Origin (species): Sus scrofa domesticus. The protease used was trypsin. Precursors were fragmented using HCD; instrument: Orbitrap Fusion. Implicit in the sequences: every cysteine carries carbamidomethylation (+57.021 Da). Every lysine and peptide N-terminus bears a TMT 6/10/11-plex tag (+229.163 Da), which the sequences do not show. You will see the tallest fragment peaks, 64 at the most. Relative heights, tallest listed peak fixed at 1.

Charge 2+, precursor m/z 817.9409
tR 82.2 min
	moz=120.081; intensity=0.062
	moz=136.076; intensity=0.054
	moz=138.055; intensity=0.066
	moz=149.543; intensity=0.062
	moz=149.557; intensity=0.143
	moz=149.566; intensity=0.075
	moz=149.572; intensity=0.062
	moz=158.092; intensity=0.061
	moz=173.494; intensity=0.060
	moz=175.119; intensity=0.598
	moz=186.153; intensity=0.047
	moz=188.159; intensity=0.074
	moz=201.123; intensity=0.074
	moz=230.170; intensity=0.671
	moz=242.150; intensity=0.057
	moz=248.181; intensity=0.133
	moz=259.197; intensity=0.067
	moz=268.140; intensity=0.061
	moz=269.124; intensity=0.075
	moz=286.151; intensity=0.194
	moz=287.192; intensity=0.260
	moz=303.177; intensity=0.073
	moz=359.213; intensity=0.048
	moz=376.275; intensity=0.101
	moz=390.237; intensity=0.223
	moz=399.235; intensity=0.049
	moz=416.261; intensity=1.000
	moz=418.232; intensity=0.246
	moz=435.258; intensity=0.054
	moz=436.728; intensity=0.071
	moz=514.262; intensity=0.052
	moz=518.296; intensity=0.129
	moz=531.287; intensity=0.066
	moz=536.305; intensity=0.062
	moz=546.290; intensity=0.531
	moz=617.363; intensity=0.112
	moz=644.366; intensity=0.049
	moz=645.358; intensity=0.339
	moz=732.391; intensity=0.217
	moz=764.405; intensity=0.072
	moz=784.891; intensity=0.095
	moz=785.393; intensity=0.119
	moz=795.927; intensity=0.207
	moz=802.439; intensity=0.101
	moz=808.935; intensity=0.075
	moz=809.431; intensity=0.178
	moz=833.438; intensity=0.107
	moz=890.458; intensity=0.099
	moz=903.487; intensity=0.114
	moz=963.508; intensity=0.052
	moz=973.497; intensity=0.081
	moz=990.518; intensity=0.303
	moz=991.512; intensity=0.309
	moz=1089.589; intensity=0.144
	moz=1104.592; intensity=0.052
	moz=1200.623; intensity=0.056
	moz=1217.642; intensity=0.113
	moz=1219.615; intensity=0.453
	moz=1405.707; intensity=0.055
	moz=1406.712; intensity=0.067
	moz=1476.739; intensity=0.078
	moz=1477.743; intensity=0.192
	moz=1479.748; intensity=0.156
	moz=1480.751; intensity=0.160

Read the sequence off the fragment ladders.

For precursor m/z 817.9409 and charge 2+: neutral mass 1633.867 Da.

From the C-terminus, the y series, with water plus one proton (19.018) as its origin:
y1 175.119: +156.101 = R
y2 303.177: +128.058 = Q
y3 416.261: +113.084 = L/I
y4 531.287: +115.026 = D
y5 644.366: +113.079 = L/I
y7 802.439: +158.073 = maybe A + S, or G + T; order not shown
y8 903.487: +101.048 = T
y9 990.518: +87.031 = S
y10 1089.589: +99.071 = V
y11 1217.642: +128.053 = Q
The gap from the last y ion to the whole peptide (MH+) is 417.23, which corresponds to maybe G + M, or S + T, after taking off the terminal +229.16; order not shown

The b series is read from the N-terminus and starts from a proton (1.007):
b1 287.192: +286.185 = G with the terminal +229.16
b2 418.232: +131.040 = M
b3 546.290: +128.058 = Q
b4 645.358: +99.068 = V
b5 732.391: +87.033 = S
b6 833.438: +101.047 = T
b7 890.458: +57.020 = G
b8 991.512: +101.054 = T
b9 1104.592: +113.080 = L/I
b10 1219.615: +115.023 = D
From the end of the b ladder to the whole peptide (MH+, less water): 397.25 = an unresolved gap

matched_peptide = GMQVSTGTLDIQR; calculated_mass = 1633.866 Da. The masses do not tell L from I, so that choice is not read from the ladders.

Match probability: 99%
Annotation:
158.09 → y1-NH3
175.12 → y1
230.17 → whole tag
242.15 → internal-IQ
259.20 → a1
286.15 → y2-NH3
287.19 → b1
303.18 → y2
390.24 → a2
399.24 → y3-NH3
416.26 → y3
418.23 → b2
514.26 → y4-NH3
518.30 → a3
531.29 → y4
546.29 → b3
617.36 → a4
644.37 → y5
645.36 → b4
732.39 → b5
802.44 → y7
808.94 → prec-H2O^2+
809.43 → prec-NH3^2+
833.44 → b6
890.46 → b7
903.49 → y8
963.51 → a8
973.50 → b8-H2O
990.52 → y9
991.51 → b8
1089.59 → y10
1104.59 → b9
1200.62 → y11-NH3
1217.64 → y11
1219.62 → b10